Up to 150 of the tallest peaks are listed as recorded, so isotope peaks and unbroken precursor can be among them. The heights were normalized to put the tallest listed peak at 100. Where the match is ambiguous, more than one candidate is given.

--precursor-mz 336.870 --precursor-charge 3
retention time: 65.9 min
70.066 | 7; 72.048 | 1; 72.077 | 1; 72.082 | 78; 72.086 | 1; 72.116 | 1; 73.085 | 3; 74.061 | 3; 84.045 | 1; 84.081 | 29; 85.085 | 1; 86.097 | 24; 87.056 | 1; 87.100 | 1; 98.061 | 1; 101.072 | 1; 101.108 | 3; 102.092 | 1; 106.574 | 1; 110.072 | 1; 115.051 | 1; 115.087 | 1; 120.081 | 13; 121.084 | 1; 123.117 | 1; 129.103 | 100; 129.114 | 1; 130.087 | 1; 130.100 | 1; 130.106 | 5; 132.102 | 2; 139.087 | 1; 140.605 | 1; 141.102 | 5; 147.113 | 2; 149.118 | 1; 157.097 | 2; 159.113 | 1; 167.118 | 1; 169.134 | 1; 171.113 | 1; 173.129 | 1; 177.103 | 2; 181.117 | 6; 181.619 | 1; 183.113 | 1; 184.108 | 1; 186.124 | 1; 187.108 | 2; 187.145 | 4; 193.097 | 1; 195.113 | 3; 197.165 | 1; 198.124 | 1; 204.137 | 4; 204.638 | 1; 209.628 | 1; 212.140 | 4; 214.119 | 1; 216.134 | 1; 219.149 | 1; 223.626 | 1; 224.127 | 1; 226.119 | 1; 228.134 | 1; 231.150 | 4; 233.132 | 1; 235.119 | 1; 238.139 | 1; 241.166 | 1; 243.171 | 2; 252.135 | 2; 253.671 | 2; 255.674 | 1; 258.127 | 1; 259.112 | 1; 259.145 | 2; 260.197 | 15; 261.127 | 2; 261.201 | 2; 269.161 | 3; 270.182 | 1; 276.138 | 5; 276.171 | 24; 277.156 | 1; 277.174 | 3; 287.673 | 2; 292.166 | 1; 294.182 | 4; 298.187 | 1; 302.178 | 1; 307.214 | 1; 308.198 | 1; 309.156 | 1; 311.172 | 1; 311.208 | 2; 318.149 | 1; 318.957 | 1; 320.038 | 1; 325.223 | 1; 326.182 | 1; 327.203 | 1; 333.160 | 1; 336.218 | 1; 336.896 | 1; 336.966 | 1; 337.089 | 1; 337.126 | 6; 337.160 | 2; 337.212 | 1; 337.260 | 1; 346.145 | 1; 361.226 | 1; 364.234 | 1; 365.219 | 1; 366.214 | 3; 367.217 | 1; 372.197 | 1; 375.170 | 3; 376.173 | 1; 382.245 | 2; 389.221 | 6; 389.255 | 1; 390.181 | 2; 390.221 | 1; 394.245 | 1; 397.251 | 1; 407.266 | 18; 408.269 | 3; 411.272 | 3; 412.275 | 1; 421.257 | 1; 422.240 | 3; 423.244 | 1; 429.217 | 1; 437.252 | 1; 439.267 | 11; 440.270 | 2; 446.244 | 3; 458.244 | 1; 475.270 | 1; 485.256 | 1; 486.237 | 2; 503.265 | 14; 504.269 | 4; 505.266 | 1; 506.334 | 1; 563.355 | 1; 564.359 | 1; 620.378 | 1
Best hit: KM[+15.9949]LGGVFKI, probability 99%
Calculated monoisotopic mass: 1007.5838 Da
Matched intensity: 77%
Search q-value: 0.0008
Species: Homo sapiens
Order taken from the database: K1-M2
Peaks accounted for:
129.10: internal GV-CO
72.08: imm V
84.08: imm K-NH3
276.17: internal FK
86.10: imm L/I
407.27: y3
260.20: y2
503.27: b5
120.08: imm F
439.27: b5-CH4SO
389.22: b3
276.14: b2
212.14: b2-CH4SO
204.14: y3++
504.27: b5 13C
277.17: internal FK 13C
408.27: y3 13C
446.24: b4
73.09: imm V 13C
195.11: b3++
101.11: a1
375.17: internal M[+15.9949]LGG
261.13: internal M[+15.9949]L
440.27: b5-CH4SO 13C
157.10: internal GV
243.17: y2-NH3
253.67: y4++
132.10: y1
486.24: b5-NH3
252.14: b5++
382.25: b4-CH4SO
261.20: y2 13C
85.09: imm K-NH3 13C
259.11: b2-NH3
485.26: b5-H2O
223.63: b4++
361.23: a3
475.27: a5
390.22: b3 13C
389.26: y3-H2O
318.15: internal M[+15.9949]LG
115.05: internal GG
121.08: imm F 13C
325.22: b3-CH4SO
214.12: internal GGV
87.10: imm L/I 13C
302.18: y6-NH3++
233.13: internal M[+15.9949]L-CO
506.33: y4
563.36: y5
204.64: y3++ 13C
171.11: internal LG
376.17: internal M[+15.9949]LGG 13C
228.13: internal LGG
620.38: y6
429.22: b4-NH3
87.06: internal GG-CO
372.20: b3-NH3
224.13: b4++ 13C
564.36: y5 13C
327.20: internal LGGV
258.13: b2-H2O

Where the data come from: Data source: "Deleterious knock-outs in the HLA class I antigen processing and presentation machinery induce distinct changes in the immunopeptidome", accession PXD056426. Sampled organism(s): Homo sapiens. Experimental condition: strain: HAP1; material: cultured cells; extract: HLA class I immunopeptides (W6/32 immunoprecipitation). No protease digestion was performed before the peptides were measured. Mass spectrometer: Q Exactive HF. Fragmentation method: HCD.